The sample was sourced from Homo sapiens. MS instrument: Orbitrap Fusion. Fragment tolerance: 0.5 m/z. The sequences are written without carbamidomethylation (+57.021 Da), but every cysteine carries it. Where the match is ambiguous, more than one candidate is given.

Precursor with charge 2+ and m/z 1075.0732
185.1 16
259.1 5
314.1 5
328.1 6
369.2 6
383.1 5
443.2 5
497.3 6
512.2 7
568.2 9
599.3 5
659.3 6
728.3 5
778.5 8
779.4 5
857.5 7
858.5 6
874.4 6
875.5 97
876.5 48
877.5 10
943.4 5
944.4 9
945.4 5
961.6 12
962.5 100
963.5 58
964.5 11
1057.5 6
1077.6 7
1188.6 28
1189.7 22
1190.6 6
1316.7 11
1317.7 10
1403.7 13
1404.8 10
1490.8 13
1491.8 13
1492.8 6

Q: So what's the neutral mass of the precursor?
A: Neutral mass = 2 × (m/z − 1.00728) = 2148.132 Da.

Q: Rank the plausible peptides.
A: ALEESESSQLISPPLAQAIR[Label:13C(6)15N(4)] (99%)

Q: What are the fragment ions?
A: {"y3": 369.2, "y4": 497.3, "y5": 568.2, "y7": 778.5, "y8": 875.5, "y9": 962.5, "y11": 1188.6, "y12": 1316.7, "y13": 1403.7, "y14": 1490.8, "b3": 314.1, "b4": 443.2, "b6": 659.3, "y8-H2O": 857.5, "b5-H2O": 512.2, "b7-H2O": 728.3, "b9-H2O": 943.4, "b9-NH3": 944.4, "b10-NH3": 1057.5, "y1 or b2": 185.1, "y7 isotope": 779.4, "y8 isotope": 876.5, "y9 isotope": 963.5, "y11 isotope": 1189.7, "y12 isotope": 1317.7, "y13 isotope": 1404.8, "y14 isotope": 1491.8}